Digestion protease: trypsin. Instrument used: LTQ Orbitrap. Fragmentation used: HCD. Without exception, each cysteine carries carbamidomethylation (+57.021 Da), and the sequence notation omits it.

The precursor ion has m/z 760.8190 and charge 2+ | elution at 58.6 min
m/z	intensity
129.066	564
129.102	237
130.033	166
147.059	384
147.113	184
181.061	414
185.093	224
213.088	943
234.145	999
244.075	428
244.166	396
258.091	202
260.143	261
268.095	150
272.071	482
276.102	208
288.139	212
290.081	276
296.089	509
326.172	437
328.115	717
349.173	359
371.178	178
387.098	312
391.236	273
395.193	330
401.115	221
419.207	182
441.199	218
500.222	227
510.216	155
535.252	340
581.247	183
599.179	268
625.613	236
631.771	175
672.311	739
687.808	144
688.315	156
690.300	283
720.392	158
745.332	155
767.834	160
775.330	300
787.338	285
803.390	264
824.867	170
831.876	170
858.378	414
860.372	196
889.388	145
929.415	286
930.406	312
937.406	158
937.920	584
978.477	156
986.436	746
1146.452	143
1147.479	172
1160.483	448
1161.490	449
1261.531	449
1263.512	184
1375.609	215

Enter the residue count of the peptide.
13 residues in total.

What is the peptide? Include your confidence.
CLTCGAADHWDSK (prob. 99%)

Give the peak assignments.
[(147.113, "y1+"), (234.145, "y2+"), (349.173, "y3+"), (535.252, "y4+"), (672.311, "y5+"), (787.338, "y6+"), (858.378, "y7+"), (929.415, "y8+"), (986.436, "y9+"), (129.102, "y1-H2O+")]